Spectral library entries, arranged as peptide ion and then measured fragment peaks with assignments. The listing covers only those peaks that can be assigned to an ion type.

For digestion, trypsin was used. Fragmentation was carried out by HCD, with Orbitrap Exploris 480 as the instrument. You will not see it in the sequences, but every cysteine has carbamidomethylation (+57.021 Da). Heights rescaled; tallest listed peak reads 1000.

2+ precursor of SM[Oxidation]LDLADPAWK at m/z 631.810
	129.102 : 371 <y1-H2O>
	147.113 : 373 <y1>
	159.091 : 478 <Imm-W>
	235.074 : 1000 <b2>
	501.281 : 964 <y4>
	599.811 : 237 <p-CH4SO++>
	687.344 : 266 <y6>
	800.426 : 271 <y7>
	915.457 : 518 <y8>
	1028.538 : 653 <y9>
Estimated confidence: 99%